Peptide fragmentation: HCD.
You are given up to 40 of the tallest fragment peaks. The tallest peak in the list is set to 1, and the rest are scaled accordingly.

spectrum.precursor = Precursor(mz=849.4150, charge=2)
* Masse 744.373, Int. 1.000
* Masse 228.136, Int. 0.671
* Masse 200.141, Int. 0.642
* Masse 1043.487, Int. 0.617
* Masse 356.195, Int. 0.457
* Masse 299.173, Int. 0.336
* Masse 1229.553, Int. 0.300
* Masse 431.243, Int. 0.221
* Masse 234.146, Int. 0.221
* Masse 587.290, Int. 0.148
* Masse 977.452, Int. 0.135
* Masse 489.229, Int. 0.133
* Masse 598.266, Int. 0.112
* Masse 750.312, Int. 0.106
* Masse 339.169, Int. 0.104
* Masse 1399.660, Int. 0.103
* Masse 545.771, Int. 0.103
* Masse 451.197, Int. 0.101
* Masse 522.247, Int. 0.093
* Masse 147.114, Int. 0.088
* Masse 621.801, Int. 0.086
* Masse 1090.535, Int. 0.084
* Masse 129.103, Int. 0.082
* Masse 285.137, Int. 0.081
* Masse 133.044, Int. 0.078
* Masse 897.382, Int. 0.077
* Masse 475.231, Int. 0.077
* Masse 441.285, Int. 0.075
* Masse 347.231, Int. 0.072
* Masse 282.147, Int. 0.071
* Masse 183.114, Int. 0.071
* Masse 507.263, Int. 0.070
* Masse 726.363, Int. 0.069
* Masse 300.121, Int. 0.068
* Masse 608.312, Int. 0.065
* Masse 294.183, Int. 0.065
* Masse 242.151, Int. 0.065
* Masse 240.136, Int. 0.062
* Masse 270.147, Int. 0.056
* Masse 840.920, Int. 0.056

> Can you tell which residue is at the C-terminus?
Lysine, written K.

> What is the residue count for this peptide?
Its length is 16 residues.

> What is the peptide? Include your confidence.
{"NLAGIGEPSDPSEHFK": 0.99}

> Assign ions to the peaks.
{"y1 +K": 147.114, "y2 +F": 294.183, "y3 +H": 431.243, "y6 +PSE": 744.373, "y9 +PSD": 1043.487, "y9²⁺": 522.247, "y11 +GE": 1229.553, "y13 +GI": 1399.660, "b2 +NL": 228.136, "b3 +A": 299.173, "b4 +G": 356.195, "y1-H2O": 129.103, "y6-H2O": 726.363, "b3-NH3": 282.147, "b4-NH3": 339.169, "a2": 200.141, "LAG internal": 242.151, "HF internal": 285.137, "PSD internal": 300.121, "PSEH internal": 451.197, "PSEHF internal": 598.266}

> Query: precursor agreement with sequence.
The m/z calculates to 849.4101, so the error is +5.8 ppm.

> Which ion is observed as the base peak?
Ion y6 is the peak at m/z 744.373: the last 6 residues (PSEHFK), charge 1+.

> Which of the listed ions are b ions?
b2, b3 and b4.